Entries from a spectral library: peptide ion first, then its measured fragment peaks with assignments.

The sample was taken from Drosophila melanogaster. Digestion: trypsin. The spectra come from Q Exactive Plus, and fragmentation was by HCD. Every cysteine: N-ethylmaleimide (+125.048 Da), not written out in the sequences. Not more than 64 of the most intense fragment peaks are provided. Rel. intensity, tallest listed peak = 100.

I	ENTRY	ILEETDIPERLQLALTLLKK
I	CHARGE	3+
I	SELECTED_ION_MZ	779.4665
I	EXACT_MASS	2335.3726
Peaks
1055.611 = 100 [y18^2+]
199.181 = 72 [a2]
761.988 = 72 [y13^2+]
187.144 = 44 [internal LT-CO]
991.088 = 43 [y17^2+]
227.175 = 40 [b2]
926.567 = 36 [y16^2+]
886.554 = 36
572.352 = 33
1342.723 = 33
818.530 = 31 [y14^2+]
885.551 = 31
215.139 = 26 [internal LT]
876.043 = 24 [y15^2+]
1112.152 = 22 [y19^2+]
1213.681 = 20
685.435 = 18
1046.606 = 15 [y18-H2O^2+]
985.623 = 11
356.218 = 10 [b3]
243.134 = 10 [internal LE]
1391.782 = 10
701.336 = 9 [b6]
275.208 = 9 [y2]
799.523 = 9
798.519 = 8
232.140 = 8
402.246 = 8
984.620 = 8
1341.721 = 7
861.385 = 7
344.182 = 7
924.019 = 7
974.466 = 6
1054.539 = 6
1212.687 = 6
1390.776 = 6
457.153 = 6
982.083 = 5 [y17-H2O^2+]
300.138 = 5
175.119 = 5
259.093 = 5 [internal EE]
572.239 = 5
696.392 = 5
388.292 = 5 [y3]
1248.768 = 5
515.331 = 5
786.543 = 4 [y7]
1037.602 = 4
796.416 = 4 [b7-H2O]
272.124 = 4
485.259 = 4 [b4]
242.186 = 4 [internal LK]
1324.709 = 4
966.540 = 4 [b17-NH3^2+]
941.478 = 4
588.251 = 4
790.347 = 4
1836.013 = 4 [b16]
358.107 = 4
372.176 = 4 [internal LEE]
331.209 = 4
602.423 = 4 [y5]
413.203 = 4
Conf.: 99%

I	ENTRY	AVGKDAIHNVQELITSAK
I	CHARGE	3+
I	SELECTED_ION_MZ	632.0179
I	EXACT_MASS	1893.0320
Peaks
862.471 = 100 [y16^2+]
143.118 = 77 [a2]
187.144 = 51
453.743 = 48 [b9^2+]
215.139 = 39
889.499 = 31 [y8]
523.780 = 29
899.486 = 28
171.113 = 27 [b2]
575.316 = 26 [y16^3+]
1046.552 = 25
396.721 = 25 [b8^2+]
700.390 = 22
1102.610 = 22 [y10]
186.124 = 21 [internal GK]
769.912 = 21 [y14^2+]
406.231 = 20 [y4]
620.340 = 20 [y11^2+]
688.369 = 20 [b13^2+]
761.444 = 19 [y7]
136.076 = 18
147.113 = 18 [y1]
828.448 = 18
626.344 = 17 [p-NH3^3+]
608.338 = 17 [y17^3+]
440.237 = 16
175.119 = 16
988.570 = 15 [y9]
622.334 = 13
655.378 = 12 [b7]
853.961 = 12 [y16-NH3^2+]
792.435 = 12 [b8]
305.182 = 11 [y3]
303.178 = 11
553.320 = 10
519.314 = 10 [y5]
362.207 = 10
503.278 = 9 [b10^2+]
489.281 = 9
1239.671 = 9 [y11]
872.473 = 9 [y8-NH3]
368.691 = 8
712.398 = 8 [y13^2+]
201.123 = 8 [y2-NH3]
218.150 = 8 [y2]
450.246 = 8
834.463 = 7 [y15^2+ isotope]
173.129 = 7
835.441 = 7
382.723 = 7
603.317 = 7
905.513 = 7
853.463 = 6 [y16-H2O^2+]
228.134 = 6 [b3]
453.264 = 6
224.682 = 6
833.957 = 6 [y15^2+]
904.513 = 6
415.231 = 5
987.538 = 5 [b10-H2O]
433.245 = 5
580.322 = 5
567.310 = 5 [b11^2+]
623.328 = 5
Conf.: 99%

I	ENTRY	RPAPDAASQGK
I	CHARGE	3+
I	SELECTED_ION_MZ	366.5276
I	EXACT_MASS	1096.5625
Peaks
84.081 = 100 [imm K-NH3]
129.102 = 95 [y1-H2O]
537.278 = 79 [b5]
325.198 = 74 [b3]
419.225 = 71 [y4]
254.161 = 64 [b2]
147.113 = 49 [y1]
490.262 = 42 [y5]
86.097 = 41
608.315 = 39 [b6]
173.129 = 33
532.284 = 31
204.135 = 31 [y2]
175.119 = 28
110.072 = 27
357.698 = 26
561.300 = 26 [y6]
213.087 = 25
347.205 = 18
130.086 = 16 [y1-NH3]
115.087 = 16
357.196 = 15
101.071 = 14 [imm Q]
187.144 = 14
281.658 = 14
201.123 = 14
284.124 = 13 [internal APD]
676.328 = 13 [y7]
112.087 = 12 [imm R-NH3]
169.097 = 12
272.167 = 12
254.868 = 11
385.778 = 11
141.102 = 11
315.166 = 11 [y3-NH3]
173.092 = 11
387.194 = 11 [y8^2+]
84.045 = 11 [imm Q-NH3]
238.119 = 10
431.236 = 10
543.324 = 10
345.542 = 10
384.894 = 10
309.156 = 10
195.113 = 9
186.124 = 9 [y2-H2O]
97.169 = 9
252.011 = 9
171.138 = 9
632.373 = 9
272.879 = 9
351.214 = 9
197.129 = 8
560.305 = 8
244.165 = 8
343.681 = 8
145.097 = 8
156.077 = 8
518.267 = 8
332.193 = 8 [y3]
136.076 = 8
218.150 = 7
88.040 = 7 [imm D]
307.188 = 7 [b3-H2O]
Conf.: 99%

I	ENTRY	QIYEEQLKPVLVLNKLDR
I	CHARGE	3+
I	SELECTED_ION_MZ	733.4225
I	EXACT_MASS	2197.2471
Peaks
727.751 = 100 [p-NH3^3+]
727.420 = 68 [p-H2O^3+]
979.060 = 63 [y16^2+]
1166.726 = 53 [y10]
214.155 = 37 [a2]
758.452 = 24 [y6]
960.455 = 24
583.867 = 23 [y10^2+]
197.129 = 21 [internal PV]
645.368 = 20 [y5]
175.119 = 19 [y1]
857.521 = 16 [y7]
1211.620 = 15
242.150 = 14 [b2]
897.528 = 14 [y15^2+]
647.914 = 13 [y11^2+]
653.042 = 13 [y16^3+]
970.614 = 12 [y8]
949.484 = 12
833.007 = 12 [y14^2+]
169.134 = 11 [internal PV-CO]
886.430 = 9 [b7-H2O]
196.145 = 9
293.113 = 9 [internal YE]
1048.552 = 9
239.139 = 9
773.347 = 8 [b6-H2O]
531.325 = 7 [y4]
224.139 = 7 [b2-H2O]
959.956 = 7
379.730 = 6 [y6^2+]
403.230 = 6 [y3]
663.299 = 6 [b5]
422.156 = 6 [internal YEE]
670.367 = 6
721.747 = 6
310.213 = 6 [internal PVL]
1014.526 = 6 [b8-H2O]
924.937 = 6
388.187 = 5 [b3-NH3]
550.215 = 5 [internal YEEQ]
704.457 = 5 [y12^2+]
201.124 = 5
1035.600 = 5 [y17^2+]
257.149 = 5
759.974 = 5 [y13-NH3^2+]
402.202 = 5
387.151 = 5 [internal EEQ]
765.385 = 5
229.155 = 5
1324.718 = 5 [b11-NH3]
646.270 = 4 [b5-NH3]
199.181 = 4
764.383 = 4
173.129 = 4
429.264 = 4 [y7^2+]
645.289 = 4 [b5-H2O]
1294.824 = 4 [y11]
276.135 = 4
1004.071 = 4 [b17-NH3^2+]
242.186 = 4 [internal LK]
992.500 = 4
243.134 = 4
768.492 = 4 [y13^2+]
Conf.: 99%

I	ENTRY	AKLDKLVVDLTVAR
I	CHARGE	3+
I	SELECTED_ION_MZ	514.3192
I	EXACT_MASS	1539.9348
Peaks
129.102 = 100
674.384 = 55 [y6]
446.272 = 38 [y4]
773.453 = 34 [y7]
559.356 = 29 [y5]
802.431 = 27
199.181 = 20
370.755 = 19
872.518 = 18 [y8]
200.140 = 15 [b2]
345.225 = 15 [y3]
671.410 = 14 [y12^2+]
768.498 = 11 [b7]
985.603 = 10 [y9]
175.119 = 10 [y1]
420.290 = 10
185.165 = 10 [internal LV-CO]
669.430 = 9 [b6]
201.123 = 9 [internal TV]
470.297 = 8 [internal LDKL]
227.175 = 8
569.366 = 7
357.212 = 7 [internal KLD]
557.352 = 7 [y10^2+]
120.081 = 6
915.517 = 6
183.113 = 6 [b2-NH3]
491.800 = 6 [b9^2+]
384.753 = 6 [b7^2+]
246.156 = 6 [y2]
342.203 = 5
814.425 = 5
244.130 = 5 [internal DK]
339.203 = 5
574.320 = 5
228.135 = 4
687.406 = 4
157.134 = 4
428.254 = 4 [b4]
136.076 = 4
490.640 = 4 [y13^3+]
541.372 = 4
614.867 = 4 [y11^2+]
456.282 = 4 [internal DKLV]
110.072 = 3
313.224 = 3 [b3]
556.348 = 3 [b5]
260.197 = 3
452.287 = 3
213.160 = 3 [internal LV]
147.113 = 3
229.129 = 3 [y2-NH3]
129.108 = 3
229.119 = 3 [internal LD]
685.398 = 3
982.596 = 3 [b9]
321.221 = 3
686.326 = 3
171.149 = 3
155.118 = 3
411.777 = 3
270.182 = 3
434.287 = 3 [b8^2+]
668.433 = 3
Conf.: 99%